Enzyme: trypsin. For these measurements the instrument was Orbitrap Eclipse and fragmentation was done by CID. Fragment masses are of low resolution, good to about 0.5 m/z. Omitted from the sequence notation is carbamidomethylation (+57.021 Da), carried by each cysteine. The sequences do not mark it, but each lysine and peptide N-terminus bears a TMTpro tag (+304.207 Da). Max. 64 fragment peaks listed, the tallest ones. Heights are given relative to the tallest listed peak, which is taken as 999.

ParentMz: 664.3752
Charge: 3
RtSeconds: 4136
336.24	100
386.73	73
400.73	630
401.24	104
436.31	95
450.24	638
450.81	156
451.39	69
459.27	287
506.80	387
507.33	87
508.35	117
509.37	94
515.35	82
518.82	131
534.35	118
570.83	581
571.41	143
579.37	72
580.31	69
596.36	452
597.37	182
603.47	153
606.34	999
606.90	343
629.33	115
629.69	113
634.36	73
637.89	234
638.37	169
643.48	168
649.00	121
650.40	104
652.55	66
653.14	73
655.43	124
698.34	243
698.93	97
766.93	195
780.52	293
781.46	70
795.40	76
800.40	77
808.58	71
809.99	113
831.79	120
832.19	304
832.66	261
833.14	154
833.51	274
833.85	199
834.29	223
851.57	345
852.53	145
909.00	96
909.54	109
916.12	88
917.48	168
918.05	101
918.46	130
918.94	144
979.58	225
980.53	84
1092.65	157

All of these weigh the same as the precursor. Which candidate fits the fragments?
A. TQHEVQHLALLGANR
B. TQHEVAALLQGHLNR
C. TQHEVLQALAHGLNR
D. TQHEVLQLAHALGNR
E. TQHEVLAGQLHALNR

Candidate C.

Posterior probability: 99%
Peak identities: b3²⁺ = 336.24, b4²⁺ = 400.73, b5²⁺ = 450.24, y4 = 459.27, b6²⁺ = 506.80, b2 = 534.35, b7²⁺ = 570.83, y5-NH3 = 579.37, y5 = 596.36, y5+i = 597.37, b8²⁺ = 606.34, a3 = 643.48, y6-NH3 = 650.40, b10²⁺ = 698.34, b11²⁺ = 766.93, y7 = 780.52, y7+i = 781.46, b12²⁺ = 795.40, b4 = 800.40, y8 = 851.57, y8+i = 852.53, b14²⁺ = 909.00, y9 = 979.58, y9+i = 980.53, y10 = 1092.65